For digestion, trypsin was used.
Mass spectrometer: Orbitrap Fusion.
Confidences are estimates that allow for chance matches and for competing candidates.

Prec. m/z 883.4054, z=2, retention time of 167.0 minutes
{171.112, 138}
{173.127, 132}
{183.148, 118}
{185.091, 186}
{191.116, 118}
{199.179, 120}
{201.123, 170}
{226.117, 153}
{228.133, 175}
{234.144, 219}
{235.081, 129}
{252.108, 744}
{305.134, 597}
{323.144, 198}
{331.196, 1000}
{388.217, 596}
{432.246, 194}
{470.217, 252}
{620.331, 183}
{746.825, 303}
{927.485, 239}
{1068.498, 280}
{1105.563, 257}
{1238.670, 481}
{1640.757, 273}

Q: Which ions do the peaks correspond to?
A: {"234.144": "y2 +SK", "331.196": "y3 +P", "432.246": "y4 +T", "620.331": "y6 +TS", "1068.498": "y9 +WFD", "252.108": "b2 +HN", "323.144": "b3 +A", "470.217": "b4 +F", "235.081": "b2-NH3", "305.134": "b3-H2O", "185.091": "PS internal"}

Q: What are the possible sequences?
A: HNAFLDWFDTSTPSK
Reliability: fairly confident

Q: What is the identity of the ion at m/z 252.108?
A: The m/z 252.108 peak is b2, meaning the first 2 residues (HN), charge 1+.